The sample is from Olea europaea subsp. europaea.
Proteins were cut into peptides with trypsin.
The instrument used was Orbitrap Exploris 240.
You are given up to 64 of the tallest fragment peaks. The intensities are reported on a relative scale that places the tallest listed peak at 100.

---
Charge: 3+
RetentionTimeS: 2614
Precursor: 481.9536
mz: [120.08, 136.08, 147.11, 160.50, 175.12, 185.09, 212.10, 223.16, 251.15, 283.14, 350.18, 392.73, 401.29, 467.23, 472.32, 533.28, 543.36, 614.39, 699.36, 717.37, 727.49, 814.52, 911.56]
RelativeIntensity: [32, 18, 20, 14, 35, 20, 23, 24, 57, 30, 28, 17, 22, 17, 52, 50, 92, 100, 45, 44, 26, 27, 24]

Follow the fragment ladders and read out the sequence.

The precursor ion at m/z 481.9536 carries charge 3+, so its neutral mass is 1442.839 Da.

y ladder as read from the C-terminus, with water plus a proton (19.018) as the base:
y1 175.12: +156.10 = R
y3 401.29: +226.17 = a mass that would fit L/I + L/I
y4 472.32: +71.03 = A
y5 543.36: +71.04 = A
y6 614.39: +71.03 = A
y7 727.49: +113.10 = L/I
y8 814.52: +87.03 = S
y9 911.56: +97.04 = P
Delta (MH+ - last y): 532.29 = a gap that this step does not resolve

Take a proton (1.007) as the start and read the b series from the N-terminus:
b2 251.15: +250.14 = perhaps H + L/I (order unknown)
b ion 533.28: +282.13 = a gap that this step does not resolve
b ion 717.37: +184.09 = perhaps P + S (order unknown)

These steps get as far as {250.14}{282.13}PSLAAA{226.17}R, leaving the gaps open. L is written for L/I.

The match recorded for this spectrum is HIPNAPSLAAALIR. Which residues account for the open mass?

HI accounts for the 250.14 gap (calc. 250.143).
PNA accounts for the 282.13 gap (calc. 282.133).
LI accounts for the 226.17 gap (calc. 226.168).
Peptide mass: 1442.836 Da (calculated).

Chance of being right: 0.99
Assigned peaks: {"614.39": "y6", "543.36": "y5", "251.15": "b2", "472.32": "y4", "533.28": "b5", "699.36": "b7-H2O", "717.37": "b7", "175.12": "y1", "283.14": "PNA internal", "350.18": "b7-H2O^2", "814.52": "y8", "727.49": "y7", "223.16": "a2", "911.56": "y9", "212.10": "PN internal", "401.29": "y3", "185.09": "PS internal", "467.23": "PNAPS internal"}